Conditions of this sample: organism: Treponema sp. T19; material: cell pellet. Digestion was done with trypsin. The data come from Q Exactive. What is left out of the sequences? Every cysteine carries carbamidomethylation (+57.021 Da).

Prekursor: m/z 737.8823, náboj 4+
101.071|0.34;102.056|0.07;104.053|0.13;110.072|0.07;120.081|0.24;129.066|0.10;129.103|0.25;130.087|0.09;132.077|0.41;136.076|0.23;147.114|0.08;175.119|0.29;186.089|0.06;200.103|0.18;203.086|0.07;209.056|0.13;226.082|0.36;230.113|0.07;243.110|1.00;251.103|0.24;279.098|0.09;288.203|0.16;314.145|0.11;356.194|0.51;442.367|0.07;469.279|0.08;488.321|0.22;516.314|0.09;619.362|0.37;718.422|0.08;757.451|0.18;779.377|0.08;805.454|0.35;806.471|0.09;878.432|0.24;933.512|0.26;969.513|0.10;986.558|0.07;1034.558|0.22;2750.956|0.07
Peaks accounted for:
immonium Q	101.07
immonium M	104.05
y1	175.12
int AN	186.09
int AQ	200.10
b2-NH3	226.08
int TQ	230.11
b2	243.11
y2	288.20
int QAN	314.15
b3	356.19
b4	469.28
y4	488.32
y5	619.36
y6	718.42
y7	805.45
y8	933.51
y9	1034.56
Peptide: NQILTQSGTAM[+15.9949]LAQANQQTQSVMSLLR [high, 90%]
PTMs: oxidation on M11; Calculated monoisotopic mass: 2947.4855 Da; Mass error: +4.9 ppm; Bond coverage: 11 of 26; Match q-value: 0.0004; Protein match: Flagellin (HMPREF9195_01236, A0AA87NQR5); Precursor neutral mass: 2947.500 Da; Stretches of unproven order: N1-Q2, T5-Q18, S24-L25